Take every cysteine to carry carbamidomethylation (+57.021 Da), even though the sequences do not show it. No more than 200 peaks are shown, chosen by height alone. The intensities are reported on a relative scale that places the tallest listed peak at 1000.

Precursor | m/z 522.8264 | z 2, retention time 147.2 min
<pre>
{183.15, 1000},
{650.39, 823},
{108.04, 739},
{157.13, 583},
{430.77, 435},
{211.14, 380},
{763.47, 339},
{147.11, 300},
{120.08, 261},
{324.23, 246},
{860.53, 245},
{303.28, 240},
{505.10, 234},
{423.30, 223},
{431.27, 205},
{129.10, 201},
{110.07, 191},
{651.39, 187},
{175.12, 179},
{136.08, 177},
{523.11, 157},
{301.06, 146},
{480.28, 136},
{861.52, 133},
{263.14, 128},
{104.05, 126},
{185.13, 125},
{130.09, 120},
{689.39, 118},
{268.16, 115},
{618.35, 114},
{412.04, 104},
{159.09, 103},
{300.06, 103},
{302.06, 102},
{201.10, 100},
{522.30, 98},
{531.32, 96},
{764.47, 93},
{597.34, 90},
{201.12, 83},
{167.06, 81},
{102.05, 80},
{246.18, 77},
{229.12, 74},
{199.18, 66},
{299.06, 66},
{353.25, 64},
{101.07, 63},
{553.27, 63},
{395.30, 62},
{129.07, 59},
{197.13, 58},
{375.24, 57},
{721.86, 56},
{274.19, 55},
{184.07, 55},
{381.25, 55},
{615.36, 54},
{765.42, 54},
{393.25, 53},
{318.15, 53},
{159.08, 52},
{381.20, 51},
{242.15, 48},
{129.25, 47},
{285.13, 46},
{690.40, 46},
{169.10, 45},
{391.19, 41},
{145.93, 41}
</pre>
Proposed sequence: ALPIGISFVK (prob. 99%)
Precursor mass error: +0.3 ppm; Explained intensity: 40%; Cleavages seen: 7 of 9; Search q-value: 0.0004; Protein: WD repeat-containing protein 17 (WDR17, Q8IZU2); Organism: Homo sapiens; Precursor neutral mass: 1043.638 Da
Fragment ions: y1 147.11, y2 246.18, y3 393.25, y4 480.28, y6 650.39, y7 763.47, y8 860.53, y8++ 430.77, b2 185.13, y1-H2O 129.10, y1-NH3 130.09, a2 157.13, int LPI 324.23, int LPIG 381.25, imm F 120.08, y8++ isotope 431.27, y6 isotope 651.39, y7 isotope 764.47
Likely interfering peptide: APVPASELLASGVLSR/3 at m/z 522.97, with b2 169.10, y1 175.12, b3 268.16, y3 375.24, y5 531.32, y6 618.35, b8 765.42

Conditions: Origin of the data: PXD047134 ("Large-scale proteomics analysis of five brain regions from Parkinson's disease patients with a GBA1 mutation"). Sample from Homo sapiens. Sample conditions: material: brain tissue; clinical group: control. Proteins were proteolysed with trypsin. Instrument: Q Exactive HF (fragmentation by HCD).